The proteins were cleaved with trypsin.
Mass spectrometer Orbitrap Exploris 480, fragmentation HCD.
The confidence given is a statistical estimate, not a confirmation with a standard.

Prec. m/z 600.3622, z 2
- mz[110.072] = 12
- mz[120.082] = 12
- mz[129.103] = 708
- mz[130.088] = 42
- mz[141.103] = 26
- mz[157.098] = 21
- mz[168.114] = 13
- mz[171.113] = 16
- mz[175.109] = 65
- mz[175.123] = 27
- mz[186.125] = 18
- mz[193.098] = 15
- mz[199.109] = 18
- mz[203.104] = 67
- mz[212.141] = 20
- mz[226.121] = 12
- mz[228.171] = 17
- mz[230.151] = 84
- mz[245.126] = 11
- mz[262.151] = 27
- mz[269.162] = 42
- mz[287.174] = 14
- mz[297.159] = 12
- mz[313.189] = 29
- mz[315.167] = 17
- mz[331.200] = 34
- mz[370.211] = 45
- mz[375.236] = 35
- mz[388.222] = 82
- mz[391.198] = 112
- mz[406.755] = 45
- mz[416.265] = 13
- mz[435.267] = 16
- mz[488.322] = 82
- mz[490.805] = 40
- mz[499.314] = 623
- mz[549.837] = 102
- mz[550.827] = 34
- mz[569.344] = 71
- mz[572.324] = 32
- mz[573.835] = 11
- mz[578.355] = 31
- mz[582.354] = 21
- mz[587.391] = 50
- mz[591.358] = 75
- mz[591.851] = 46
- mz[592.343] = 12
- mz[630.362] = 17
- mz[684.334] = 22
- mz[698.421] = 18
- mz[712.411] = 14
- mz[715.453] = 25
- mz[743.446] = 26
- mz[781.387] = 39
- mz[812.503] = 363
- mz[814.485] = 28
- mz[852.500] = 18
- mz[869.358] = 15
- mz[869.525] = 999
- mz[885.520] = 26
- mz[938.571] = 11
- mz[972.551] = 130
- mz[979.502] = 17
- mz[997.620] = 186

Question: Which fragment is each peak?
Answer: 175.123 y1 | 262.151 y2 | 375.236 y3 | 488.322 y4 | 587.391 y5 | 715.453 y6 | 812.503 y7 | 406.755 y7(2+) | 869.525 y8 | 435.267 y8(2+) | 997.620 y9 | 499.314 y9(2+) | 549.837 y10(2+) | 203.104 b2 | 331.200 b3 | 388.222 b4 | 938.571 b9 | 245.126 y2-NH3 | 698.421 y6-NH3 | 852.500 y8-NH3 | 490.805 y9-NH3(2+) | 313.189 b3-H2O | 370.211 b4-H2O | 175.109 a2 | 591.358 parent-H2O(2+) | 591.851 parent-NH3(2+) | 186.125 internal KG | 212.141 internal TK-H2O | 226.121 internal PQ | 230.151 internal TK | 269.162 internal TKG-H2O | 287.174 internal TKG

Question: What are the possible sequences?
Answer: {"TTKGPQVLLSR": "almost certain"}

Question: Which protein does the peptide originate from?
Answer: Transcription termination/antitermination protein NusA (nusA, A0A8S0X0F1), residues 188 to 198.

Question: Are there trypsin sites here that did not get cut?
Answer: 1, after K3.

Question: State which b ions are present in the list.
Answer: b2, b3, b4 and b9.

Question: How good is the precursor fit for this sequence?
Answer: Error in ppm: +5.4 (calculated m/z 600.3590).